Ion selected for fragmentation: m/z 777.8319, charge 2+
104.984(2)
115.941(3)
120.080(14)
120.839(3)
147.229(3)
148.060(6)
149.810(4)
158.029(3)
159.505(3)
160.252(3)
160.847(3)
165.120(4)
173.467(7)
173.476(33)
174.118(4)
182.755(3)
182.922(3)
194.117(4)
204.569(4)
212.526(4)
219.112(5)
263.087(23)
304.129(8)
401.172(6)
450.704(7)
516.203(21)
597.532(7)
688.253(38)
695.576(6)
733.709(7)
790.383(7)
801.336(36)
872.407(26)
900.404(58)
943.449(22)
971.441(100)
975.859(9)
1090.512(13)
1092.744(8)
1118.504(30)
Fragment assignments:
| m/z | ion |
|---|---|
| 120.080 | imm(F) |
| 148.060 | y1 |
| 219.112 | internal AF |
| 263.087 | y2 |
| 450.704 | b8++ |
| 516.203 | b4 |
| 688.253 | b6 |
| 801.336 | b7 |
| 872.407 | a8 |
| 900.404 | b8 |
| 943.449 | a9 |
| 971.441 | b9 |
| 1090.512 | a10 |
| 1118.504 | b10 |
Leading candidate: RDEDGDLVAFSSDE
Confidence: 99%
Mods: none
Formula: C63H95N17O29
Explained intensity: 72%
Backbone bonds with an ion: 8 of 13
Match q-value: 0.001
From protein: Sequestosome-1 (SQSTM1, Q13501)
Location: 68-81
Taxon: Homo sapiens
Measured neutral mass: 1553.649 Da
Order not shown by the fragments: R1-D4, G5-D6

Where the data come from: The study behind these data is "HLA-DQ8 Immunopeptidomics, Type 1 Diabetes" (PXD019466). Species of origin: Homo sapiens. Peptides presented by HLA-DQ8 were immunopurified from one EBV-transformed B lymphoblastoid cell line to identify linear, spliced and modified peptides. The design is a single sample split into HPLC fractions, with no comparison between conditions. Digestion enzyme: none used. The experiment used Orbitrap Fusion as its mass spectrometer.